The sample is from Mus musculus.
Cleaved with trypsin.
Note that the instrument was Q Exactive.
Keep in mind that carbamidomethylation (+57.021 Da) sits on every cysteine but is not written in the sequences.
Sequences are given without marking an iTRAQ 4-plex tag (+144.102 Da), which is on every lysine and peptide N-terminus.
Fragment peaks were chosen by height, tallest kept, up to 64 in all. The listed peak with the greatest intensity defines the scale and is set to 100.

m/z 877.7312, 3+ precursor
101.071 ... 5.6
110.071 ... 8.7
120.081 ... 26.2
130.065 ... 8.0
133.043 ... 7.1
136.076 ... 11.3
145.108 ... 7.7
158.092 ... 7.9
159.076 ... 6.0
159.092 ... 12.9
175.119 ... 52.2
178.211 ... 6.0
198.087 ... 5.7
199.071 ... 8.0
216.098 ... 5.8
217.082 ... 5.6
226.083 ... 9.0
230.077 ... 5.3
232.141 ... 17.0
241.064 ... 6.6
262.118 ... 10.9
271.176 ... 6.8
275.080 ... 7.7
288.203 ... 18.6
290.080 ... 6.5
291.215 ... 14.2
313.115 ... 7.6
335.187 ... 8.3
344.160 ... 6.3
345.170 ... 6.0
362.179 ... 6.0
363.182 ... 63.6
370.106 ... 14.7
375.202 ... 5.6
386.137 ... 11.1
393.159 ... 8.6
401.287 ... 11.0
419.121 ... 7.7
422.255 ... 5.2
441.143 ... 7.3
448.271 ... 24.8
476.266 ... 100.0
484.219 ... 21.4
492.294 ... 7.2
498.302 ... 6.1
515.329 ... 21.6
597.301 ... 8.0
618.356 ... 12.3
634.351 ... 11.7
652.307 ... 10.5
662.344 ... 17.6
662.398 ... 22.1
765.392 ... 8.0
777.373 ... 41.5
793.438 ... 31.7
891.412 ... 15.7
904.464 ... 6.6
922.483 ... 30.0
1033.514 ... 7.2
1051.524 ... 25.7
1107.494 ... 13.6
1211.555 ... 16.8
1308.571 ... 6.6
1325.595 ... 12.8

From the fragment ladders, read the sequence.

Precursor at m/z 877.7312 and 3+, hence neutral mass 2630.172 Da.

Here is the y series, read from the C-terminus and starting from water plus a proton (19.018):
y1 175.119: +156.101 = R
y2 288.203: +113.084 = L/I
y3 401.287: +113.084 = L/I
y4 515.329: +114.042 = N
y5 662.398: +147.069 = F
y6 793.438: +131.040 = M
y7 922.483: +129.045 = E
y8 1051.524: +129.041 = E
y9 1211.555: +160.031 = C(+57.02)
y10 1325.595: +114.040 = N
Delta mass, final y ion to intact peptide (MH+): 1305.58 = unidentified residues

The b ions, taken from the N-terminus, build up from a proton (1.007):
b1 232.141: +231.134 = S with the terminal +144.10
b2 363.182: +131.041 = M
b3 476.266: +113.084 = L/I
b4 662.344: +186.078 = W
b5 777.373: +115.029 = D
b6 891.412: +114.039 = N
b8 1107.494: +216.082 = possibly D + T, or E + S (order not shown)

From b 1107.494, y 1325.595 and the neutral mass: 199.10 = possibly A + Q (order not shown)

From these steps alone: SMLWDN<216.082><199.10>NCEEMFNLLR. L = Leu or Ile.

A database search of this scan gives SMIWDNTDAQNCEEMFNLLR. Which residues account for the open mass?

216.082: TD, 216.075 by calculation
199.10: AQ, 199.096 by calculation
The whole peptide comes to 2630.169 Da, against 2630.172 measured.

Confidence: very strong
Assigned peaks:
  175.119 y1
  288.203 y2
  401.287 y3
  515.329 y4
  662.398 y5
  793.438 y6
  922.483 y7
  1051.524 y8
  1211.555 y9
  1325.595 y10
  232.141 b1
  363.182 b2
  476.266 b3
  662.344 b4
  777.373 b5
  891.412 b6
  1107.494 b8
  158.092 y1-NH3
  271.176 y2-NH3
  498.302 y4-NH3
  904.464 y7-H2O
  1033.514 y8-H2O
  1308.571 y10-NH3
  345.170 b2-H2O
  335.187 a2
  448.271 a3
  634.351 a4
  198.087 int NT-H2O
  199.071 int TD-H2O
  216.098 int NT
  217.082 int TD
  230.077 int DN
  262.118 int FN
  275.080 int NC
  290.080 int CE
  375.202 int FNL
  393.159 int MFN
  419.121 int CEE
  101.071 imm. Q
  120.081 imm. F
  133.043 imm. C(cam)
  159.092 imm. W
  145.108 whole tag